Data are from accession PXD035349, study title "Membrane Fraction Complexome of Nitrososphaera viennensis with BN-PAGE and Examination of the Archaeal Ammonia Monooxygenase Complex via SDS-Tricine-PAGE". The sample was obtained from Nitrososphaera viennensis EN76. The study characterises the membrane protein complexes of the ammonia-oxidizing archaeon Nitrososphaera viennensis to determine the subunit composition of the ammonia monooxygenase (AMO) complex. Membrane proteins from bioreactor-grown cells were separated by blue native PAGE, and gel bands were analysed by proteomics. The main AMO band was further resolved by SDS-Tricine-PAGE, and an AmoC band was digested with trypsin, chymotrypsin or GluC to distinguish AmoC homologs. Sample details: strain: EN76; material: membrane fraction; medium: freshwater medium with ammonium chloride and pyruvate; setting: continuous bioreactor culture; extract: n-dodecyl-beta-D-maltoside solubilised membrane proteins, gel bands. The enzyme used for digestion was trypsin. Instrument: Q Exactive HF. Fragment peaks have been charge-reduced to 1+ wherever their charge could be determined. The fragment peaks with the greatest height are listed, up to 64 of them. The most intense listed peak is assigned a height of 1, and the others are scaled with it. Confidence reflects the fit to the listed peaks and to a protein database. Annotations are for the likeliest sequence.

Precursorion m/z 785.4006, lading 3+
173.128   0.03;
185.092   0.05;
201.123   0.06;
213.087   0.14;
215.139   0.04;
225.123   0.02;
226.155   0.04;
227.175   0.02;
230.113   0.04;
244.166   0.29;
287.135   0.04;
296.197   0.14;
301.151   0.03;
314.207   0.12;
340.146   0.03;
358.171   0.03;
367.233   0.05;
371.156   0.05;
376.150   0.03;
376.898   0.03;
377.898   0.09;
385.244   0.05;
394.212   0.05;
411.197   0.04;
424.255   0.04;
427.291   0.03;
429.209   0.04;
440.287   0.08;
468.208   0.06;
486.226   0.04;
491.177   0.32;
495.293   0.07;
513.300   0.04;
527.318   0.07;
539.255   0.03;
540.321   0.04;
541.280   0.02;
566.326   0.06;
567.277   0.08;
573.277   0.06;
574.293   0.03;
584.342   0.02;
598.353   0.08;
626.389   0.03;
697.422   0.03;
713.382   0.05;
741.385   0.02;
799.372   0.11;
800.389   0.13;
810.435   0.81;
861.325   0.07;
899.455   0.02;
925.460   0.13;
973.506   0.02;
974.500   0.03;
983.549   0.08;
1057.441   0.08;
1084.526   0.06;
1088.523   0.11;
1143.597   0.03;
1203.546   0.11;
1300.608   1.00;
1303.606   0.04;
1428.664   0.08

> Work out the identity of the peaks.
244.17 y2, 440.29 y4, 527.32 y5, 598.35 y6, 713.38 y7, 810.44 y8, 925.46 y9, 1088.52 y10, 1203.55 y11, 1300.61 y12, 1428.66 y14, 201.12 b2, 314.21 b3, 427.29 b4, 626.39 b7, 697.42 b8, 983.55 b11, 226.16 y2-H2O, 296.20 b3-H2O, 173.13 a2, 185.09 SP internal, 213.09 PD internal, 227.18 IL internal, 230.11 TQ internal, 287.14 TQG internal, 301.15 ATQ internal, 358.17 ATQG internal, 371.16 PDAS internal, 376.15 PDY internal, 385.24 SILA internal, 468.21 PDASP internal, 491.18 PDYD internal, 567.28 PDASPV internal

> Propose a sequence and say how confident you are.
ISILAGAATQGAPDYDPDASPVPK
Confidence: firm

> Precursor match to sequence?
Theory gives m/z 785.4007; the error is then -0.1 ppm.

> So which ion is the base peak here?
The identity of the m/z 1300.608 peak is y12: the last 12 residues (PDYDPDASPVPK), charge 1+.